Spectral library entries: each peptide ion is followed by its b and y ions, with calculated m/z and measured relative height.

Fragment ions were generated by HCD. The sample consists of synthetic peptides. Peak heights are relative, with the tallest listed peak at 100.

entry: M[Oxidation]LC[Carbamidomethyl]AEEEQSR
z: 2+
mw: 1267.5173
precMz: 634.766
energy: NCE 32
mass_to_charge: [175.119, 261.127, 262.151, 390.210, 421.157, 492.194, 504.706, 519.252, 621.237, 648.295, 750.280, 777.337, 848.374, 1008.405, 1121.489]
ab: [5, 27, 7, 11, 23, 3, 6, 17, 2, 30, 1, 35, 63, 100, 10]
annotation: ["y1", "b2", "y2", "y3", "b3", "b4", "y8^2", "y4", "b5", "y5", "b6", "y6", "y7", "y8", "y9"]

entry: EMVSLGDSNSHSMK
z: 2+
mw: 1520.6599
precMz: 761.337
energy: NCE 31
mass_to_charge: [147.113, 261.090, 278.153, 360.159, 365.185, 447.191, 481.703, 502.244, 538.245, 560.275, 581.761, 589.276, 617.296, 631.296, 696.816, 703.319, 790.351, 905.378, 962.400, 1075.484, 1157.489, 1162.516, 1244.521, 1261.584, 1375.562]
ab: [5, 63, 4, 13, 12, 7, 5, 8, 11, 1, 20, 7, 1, 16, 2, 6, 21, 16, 100, 30, 1, 66, 2, 17, 1]
annotation: ["y1", "b2", "y2", "b3", "y3", "b4", "y9^2", "y4", "y10^2", "b5", "y11^2", "y5", "b6", "y12^2", "y13^2", "y6", "y7", "y8", "y9", "y10", "b11", "y11", "b12", "y12", "b13"]

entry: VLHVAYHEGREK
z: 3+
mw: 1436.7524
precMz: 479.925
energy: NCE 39
mass_to_charge: [147.113, 350.219, 378.193, 459.725, 489.278, 495.244, 544.778, 613.307, 618.321, 755.379, 918.443, 989.480, 1088.548]
ab: [100, 45, 65, 23, 48, 36, 43, 32, 84, 38, 28, 67, 26]
annotation: ["y1", "b3", "y6^2", "y7^2", "y4", "y8^2", "y9^2", "y10^2", "y5", "y6", "y7", "y8", "y9"]

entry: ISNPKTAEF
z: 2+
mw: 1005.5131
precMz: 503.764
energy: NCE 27
mass_to_charge: [166.086, 201.123, 295.129, 298.158, 315.166, 346.684, 356.703, 403.706, 412.219, 421.224, 467.214, 540.314, 595.309, 692.361, 712.399, 806.404, 841.441, 893.436]
ab: [80, 35, 3, 1, 6, 4, 1, 11, 4, 5, 2, 2, 11, 100, 16, 55, 62, 67]
annotation: ["y1", "b2", "y2", "y5^2", "b3", "y6^2", "b7^2", "y7^2", "b4", "b8^2", "y4", "b5", "y5", "y6", "b7", "y7", "b8", "y8"]

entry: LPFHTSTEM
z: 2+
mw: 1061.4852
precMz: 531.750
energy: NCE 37
mass_to_charge: [150.058, 211.144, 279.101, 298.663, 358.213, 380.149, 475.208, 495.271, 568.228, 596.319, 683.351, 705.287, 784.399, 852.356, 913.441, 949.408]
ab: [100, 8, 3, 1, 2, 1, 1, 14, 1, 9, 4, 6, 4, 3, 7, 8]
annotation: ["y1", "b2", "y2", "b5^2", "b3", "y3", "y8^2", "b4", "y5", "b5", "b6", "y6", "b7", "y7", "b8", "y8"]

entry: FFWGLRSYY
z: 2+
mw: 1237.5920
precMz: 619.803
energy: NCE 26
mass_to_charge: [182.081, 295.144, 345.145, 432.177, 447.735, 472.735, 481.223, 529.266, 538.245, 546.269, 588.278, 651.329, 701.362, 758.383, 807.430, 894.462, 944.462, 1057.525, 1091.531]
ab: [9, 26, 2, 1, 1, 20, 3, 1, 3, 5, 6, 1, 6, 47, 3, 3, 100, 8, 9]
annotation: ["y1", "b2", "y2", "y3", "b7^2", "y7^2", "b3", "b8^2", "b4", "y8^2", "y4", "b5", "y5", "y6", "b6", "b7", "y7", "b8", "y8"]

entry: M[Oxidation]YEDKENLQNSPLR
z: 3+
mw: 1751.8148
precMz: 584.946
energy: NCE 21
mass_to_charge: [175.119, 293.669, 311.106, 357.698, 385.256, 414.240, 440.149, 463.682, 472.288, 520.224, 555.176, 584.253, 586.331, 599.831, 641.274, 657.344, 684.790, 714.389, 721.865, 789.859, 803.397, 812.313, 827.473, 926.356, 1039.440]
ab: [5, 2, 23, 12, 22, 8, 12, 10, 27, 31, 3, 52, 100, 4, 17, 32, 11, 43, 74, 1, 20, 2, 4, 15, 12]
annotation: ["y1", "y5^2", "b2", "y6^2", "y3", "y7^2", "b3", "b7^2", "y4", "b8^2", "b4", "b9^2", "y5", "y10^2", "b10^2", "y11^2", "b11^2", "y6", "y12^2", "b13^2", "y13^2", "b6", "y7", "b7", "b8"]

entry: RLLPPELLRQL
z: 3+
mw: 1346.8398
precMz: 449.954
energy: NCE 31
mass_to_charge: [132.102, 240.668, 270.192, 383.277, 416.262, 434.766, 480.329, 483.293, 529.346, 608.880, 642.430, 706.425, 771.472, 819.509, 868.525]
ab: [5, 8, 10, 100, 12, 4, 4, 3, 35, 3, 34, 26, 16, 6, 20]
annotation: ["y1", "b4^2", "b2", "b3", "y3", "y7^2", "b4", "y8^2", "y4", "b10^2", "y5", "b6", "y6", "b7", "y7"]